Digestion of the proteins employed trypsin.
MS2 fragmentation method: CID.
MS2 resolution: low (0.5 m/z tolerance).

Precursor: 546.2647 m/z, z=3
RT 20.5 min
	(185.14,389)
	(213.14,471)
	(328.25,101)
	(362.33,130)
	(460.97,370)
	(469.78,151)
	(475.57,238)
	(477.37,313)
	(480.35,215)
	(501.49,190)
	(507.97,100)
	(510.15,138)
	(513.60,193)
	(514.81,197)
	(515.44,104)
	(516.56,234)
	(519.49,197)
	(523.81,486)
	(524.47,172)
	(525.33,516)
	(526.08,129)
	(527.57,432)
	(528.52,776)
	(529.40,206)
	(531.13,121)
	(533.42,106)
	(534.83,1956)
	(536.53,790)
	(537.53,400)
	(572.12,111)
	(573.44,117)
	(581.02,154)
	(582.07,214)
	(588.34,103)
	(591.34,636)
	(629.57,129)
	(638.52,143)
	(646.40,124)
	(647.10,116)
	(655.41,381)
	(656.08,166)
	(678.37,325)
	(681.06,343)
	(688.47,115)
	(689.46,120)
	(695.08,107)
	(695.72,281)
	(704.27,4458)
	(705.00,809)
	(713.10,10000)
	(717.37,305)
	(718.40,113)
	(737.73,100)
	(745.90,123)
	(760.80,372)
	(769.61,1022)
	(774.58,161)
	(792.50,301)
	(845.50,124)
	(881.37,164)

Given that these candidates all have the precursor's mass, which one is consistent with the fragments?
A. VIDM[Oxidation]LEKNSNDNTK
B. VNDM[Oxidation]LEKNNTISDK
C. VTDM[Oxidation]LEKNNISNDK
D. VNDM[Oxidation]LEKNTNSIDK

Best fit: A
b and y ions matched in the spectrum: 23 for A, 9 for B, 6 for C and 9 for D.

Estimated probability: 99%
Peak assignments:
* 477.37 = y4
* 591.34 = y5
* 678.37 = y6
* 792.50 = y7
* 460.97 = y8²⁺
* 525.33 = y9²⁺
* 582.07 = y10²⁺
* 655.41 = y11²⁺
* 713.10 = y12²⁺
* 769.61 = y13²⁺
* 213.14 = b2
* 717.37 = b6
* 480.35 = b8²⁺
* 523.81 = b9²⁺
* 695.72 = b12²⁺
* 185.14 = a2
* 704.27 = y12-H2O²⁺ or y12-NH3²⁺
* 718.40 = b6 iso1